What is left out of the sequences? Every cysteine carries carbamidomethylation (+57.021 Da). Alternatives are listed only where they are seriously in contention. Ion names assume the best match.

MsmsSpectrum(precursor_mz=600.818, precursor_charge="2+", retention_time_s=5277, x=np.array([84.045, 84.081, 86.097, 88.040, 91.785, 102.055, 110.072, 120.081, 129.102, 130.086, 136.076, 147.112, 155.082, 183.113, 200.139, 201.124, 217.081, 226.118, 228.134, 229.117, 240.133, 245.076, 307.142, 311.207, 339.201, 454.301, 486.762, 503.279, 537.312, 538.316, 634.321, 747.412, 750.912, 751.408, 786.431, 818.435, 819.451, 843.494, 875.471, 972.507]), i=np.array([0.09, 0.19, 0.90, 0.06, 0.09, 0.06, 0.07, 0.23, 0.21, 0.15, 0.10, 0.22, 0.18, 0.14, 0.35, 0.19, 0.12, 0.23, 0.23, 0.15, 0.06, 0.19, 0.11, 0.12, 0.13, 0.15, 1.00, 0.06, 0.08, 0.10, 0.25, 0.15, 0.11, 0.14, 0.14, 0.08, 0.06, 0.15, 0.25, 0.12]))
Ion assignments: {"y1 +K": 147.112, "y4 +EQV": 503.279, "y5 +M": 634.321, "y6 +I": 747.412, "y7 +A": 818.435, "y8 +G": 875.471, "y9 +P": 972.507, "y9^2": 486.762, "b2 +LD": 229.117, "y1-H2O": 129.102, "y1-NH3": 130.086, "a2": 201.124, "internal-PG": 155.082, "internal-QV-CO": 200.139, "internal-PGA": 226.118, "internal-QV": 228.134, "internal-PGAI": 339.201, "imm. E-H2O": 84.045, "imm. K-NH3": 84.081, "imm. L/I": 86.097, "imm. D": 88.040, "imm. E": 102.055}
Call: LDPGAIMEQVK (0.99)
Chemical formula: C52H89N13O17S; Calculated monoisotopic mass: 1199.6220 Da; Matched intensity: 71%; Backbone bonds with an ion: 7 of 10; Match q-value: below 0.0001; Protein: Mitochondrial import inner membrane translocase subunit Tim13 (Timm13, P62075); Location: 17-27; Precursor neutral mass: 1199.621 Da; Order not shown by the fragments: L1-D2, E8-V10

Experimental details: Source species: Mus musculus. Sample details: material: retina; genotype: Pde6b rd10 homozygous; health: retinitis pigmentosa model; time: postnatal day 38; setting: dark rearing to postnatal day 28, then cyclic light rearing for 9 days; sex: male. Enzyme used for proteolysis: trypsin. Spectra were recorded on Q Exactive using HCD fragmentation.